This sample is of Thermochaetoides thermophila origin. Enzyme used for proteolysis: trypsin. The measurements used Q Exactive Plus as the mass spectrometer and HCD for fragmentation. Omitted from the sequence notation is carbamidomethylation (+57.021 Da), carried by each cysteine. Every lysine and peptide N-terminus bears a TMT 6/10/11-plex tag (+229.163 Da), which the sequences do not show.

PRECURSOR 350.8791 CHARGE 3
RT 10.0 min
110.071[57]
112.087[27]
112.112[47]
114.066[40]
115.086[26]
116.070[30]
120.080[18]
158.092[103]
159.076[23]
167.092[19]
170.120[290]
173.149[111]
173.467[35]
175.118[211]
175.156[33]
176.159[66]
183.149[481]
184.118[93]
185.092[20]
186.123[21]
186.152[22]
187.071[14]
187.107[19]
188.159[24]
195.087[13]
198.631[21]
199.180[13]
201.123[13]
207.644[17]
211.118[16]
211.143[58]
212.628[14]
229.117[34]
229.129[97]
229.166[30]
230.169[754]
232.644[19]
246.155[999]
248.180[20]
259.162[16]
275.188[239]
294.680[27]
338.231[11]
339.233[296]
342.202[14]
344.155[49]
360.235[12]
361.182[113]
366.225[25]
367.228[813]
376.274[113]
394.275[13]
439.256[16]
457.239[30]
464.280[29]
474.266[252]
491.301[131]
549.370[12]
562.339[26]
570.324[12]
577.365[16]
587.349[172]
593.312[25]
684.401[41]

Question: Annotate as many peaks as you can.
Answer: 175.118 y1 | 246.155 y2 | 361.182 y3 | 474.266 y4 | 587.349 y5 | 684.401 y6 | 367.228 b1 | 184.118 b1^2 | 464.280 b2 | 232.644 b2^2 | 577.365 b3 | 158.092 y1-NH3 | 229.129 y2-NH3 | 344.155 y3-NH3 | 457.239 y4-NH3 | 570.324 y5-NH3 | 339.233 a1 | 549.370 a3 | 159.076 internal DA-CO | 183.149 internal PI-CO | 187.071 internal DA | 201.123 internal LD-CO | 211.143 internal PI | 229.117 internal LD | 342.202 internal ILD | 439.256 internal PILD | 110.071 imm H | 112.087 imm R-NH3 | 230.169 tag ion

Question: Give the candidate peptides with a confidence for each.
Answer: HPILDAR
Probability correct: 0.99

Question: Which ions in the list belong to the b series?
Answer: b1, b2 and b3.